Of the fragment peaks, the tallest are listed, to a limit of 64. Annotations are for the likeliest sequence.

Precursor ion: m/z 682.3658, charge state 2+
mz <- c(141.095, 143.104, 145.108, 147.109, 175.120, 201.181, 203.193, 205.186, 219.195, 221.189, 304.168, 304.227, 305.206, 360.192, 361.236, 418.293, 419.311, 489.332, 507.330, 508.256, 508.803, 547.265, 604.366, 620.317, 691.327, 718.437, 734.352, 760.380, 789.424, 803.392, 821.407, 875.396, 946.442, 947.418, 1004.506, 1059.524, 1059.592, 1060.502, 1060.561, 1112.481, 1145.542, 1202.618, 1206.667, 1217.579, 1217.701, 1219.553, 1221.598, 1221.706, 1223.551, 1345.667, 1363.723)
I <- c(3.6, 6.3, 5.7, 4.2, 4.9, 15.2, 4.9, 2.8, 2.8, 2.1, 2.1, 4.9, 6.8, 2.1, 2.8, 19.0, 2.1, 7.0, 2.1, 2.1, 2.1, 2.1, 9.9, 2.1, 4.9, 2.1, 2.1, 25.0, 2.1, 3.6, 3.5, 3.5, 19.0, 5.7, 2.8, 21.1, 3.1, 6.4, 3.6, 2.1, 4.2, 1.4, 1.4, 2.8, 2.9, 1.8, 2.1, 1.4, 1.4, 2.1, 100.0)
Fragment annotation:
175.120 → y1
360.192 → y3
418.293 → b1
489.332 → b2
604.366 → b3
760.380 → y8
875.396 → y9
946.442 → y10
1363.723 → precursor
Assignment: [iTRAQ8plex]-LADGGATNQGR (confidence 99%)
PTMs: an iTRAQ 8-plex tag on the N-terminus
Calculated mass: 1362.7158 Da
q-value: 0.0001
Taxon: Homo sapiens

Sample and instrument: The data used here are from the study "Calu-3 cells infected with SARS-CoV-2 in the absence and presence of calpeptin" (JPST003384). Biological source: Homo sapiens. The protease here was trypsin. Recorded on TripleTOF 5600.